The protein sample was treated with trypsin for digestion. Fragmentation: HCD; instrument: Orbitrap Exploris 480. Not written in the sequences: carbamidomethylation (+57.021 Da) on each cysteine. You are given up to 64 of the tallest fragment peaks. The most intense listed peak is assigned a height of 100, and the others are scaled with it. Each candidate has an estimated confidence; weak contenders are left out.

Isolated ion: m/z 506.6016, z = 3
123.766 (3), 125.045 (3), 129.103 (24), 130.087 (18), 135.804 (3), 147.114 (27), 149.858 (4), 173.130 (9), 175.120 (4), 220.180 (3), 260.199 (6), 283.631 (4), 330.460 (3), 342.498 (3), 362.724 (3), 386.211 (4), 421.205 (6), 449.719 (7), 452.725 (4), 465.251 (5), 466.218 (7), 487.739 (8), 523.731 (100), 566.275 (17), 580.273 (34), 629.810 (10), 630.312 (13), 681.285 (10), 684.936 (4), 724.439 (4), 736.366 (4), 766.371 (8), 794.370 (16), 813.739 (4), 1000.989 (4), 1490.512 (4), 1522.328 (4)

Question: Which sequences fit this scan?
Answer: NRYCSLHDIVIK
Posterior probability: 0.99

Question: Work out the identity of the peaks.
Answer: y1-H2O = 129.103, y1-NH3 = 130.087, y1 = 147.114, y2 = 260.199, y6++ = 362.724, internal-HDIV = 465.251, b7++ = 466.218, b8++ = 523.731, b9++ = 580.273, b10++ = 629.810, b10++ 13C = 630.312, b5 = 681.285, y6 = 724.439, a6 = 766.371, b6 = 794.370

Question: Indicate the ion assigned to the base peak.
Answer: m/z 523.731 is identified as b8++, representing the first 8 residues (NRYCSLHD), charge 2+.

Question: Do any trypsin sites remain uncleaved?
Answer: 1; cleavage was missed after R2.

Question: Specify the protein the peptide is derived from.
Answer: Proteasome activator complex subunit 3 isoform X1 (LOC113498463, A0A7E5W0X8), residues 223 to 234.

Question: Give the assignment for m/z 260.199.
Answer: m/z 260.199 is assigned as y2, that is, the last 2 residues (IK), charge 1+.